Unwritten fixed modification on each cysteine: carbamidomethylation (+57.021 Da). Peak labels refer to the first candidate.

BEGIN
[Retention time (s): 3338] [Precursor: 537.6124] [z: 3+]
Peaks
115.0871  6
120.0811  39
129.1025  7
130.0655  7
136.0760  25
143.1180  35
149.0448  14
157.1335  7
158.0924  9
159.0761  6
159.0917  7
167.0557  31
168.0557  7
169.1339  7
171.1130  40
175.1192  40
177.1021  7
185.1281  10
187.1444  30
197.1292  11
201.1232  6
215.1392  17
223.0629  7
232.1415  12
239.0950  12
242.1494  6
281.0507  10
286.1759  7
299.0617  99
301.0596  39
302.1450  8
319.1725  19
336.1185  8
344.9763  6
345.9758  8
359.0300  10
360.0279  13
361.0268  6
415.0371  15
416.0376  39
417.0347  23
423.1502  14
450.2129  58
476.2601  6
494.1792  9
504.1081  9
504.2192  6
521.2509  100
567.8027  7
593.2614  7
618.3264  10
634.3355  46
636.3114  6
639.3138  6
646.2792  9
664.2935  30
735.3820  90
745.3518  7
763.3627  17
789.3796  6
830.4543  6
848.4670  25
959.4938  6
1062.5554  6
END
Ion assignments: 175.1192 -> y1 | 232.1415 -> y2 | 319.1725 -> y3 | 450.2129 -> y4 | 521.2509 -> y5 | 634.3355 -> y6 | 735.3820 -> y7 | 848.4670 -> y8 | 1062.5554 -> y10 | 171.1130 -> b2 | 242.1494 -> b3 | 664.2935 -> b7 | 763.3627 -> b8 | 158.0924 -> y1-17 | 302.1450 -> y3-17 | 504.2192 -> y5-17 | 830.4543 -> y8-18 | 646.2792 -> b7-18 | 745.3518 -> b8-18 | 143.1180 -> a2 | 157.1335 -> int. LA-28 | 159.0761 -> int. AS | 185.1281 -> int. LA | 187.1444 -> int. IT-28 | 197.1292 -> int. IT-18 | 215.1392 -> int. IT | 286.1759 -> int. TLA | 336.1185 -> int. GYD | 423.1502 -> int. SGYD | 136.0760 -> imm Y
Top hit: VAASGYDVITLAMSGR
Certainty: 99%
Not ruled out: nothing close
Molecular formula: C69H115N19O23S
Theoretical neutral mass: 1609.8134 Da
Error: +1.2 ppm
Matched intensity: 59%
Backbone bonds with an ion: 12 of 15
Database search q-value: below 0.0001
Protein match: Enoyl-CoA hydratase/carnitine racemase (Partial match) (FRAAL5276, Q0RF42)
Protein positions: 263-278
Protein's organism: Frankia alni
Neutral mass: 1609.815 Da
Order not fixed by the main ion series: V1-A2, S4-Y6

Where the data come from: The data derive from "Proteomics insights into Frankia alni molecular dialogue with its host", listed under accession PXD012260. The biological source of the sample is Frankia alni ACN14a. Sample details: strain: ACN14a. The protease used was trypsin. The instrument was Q Exactive.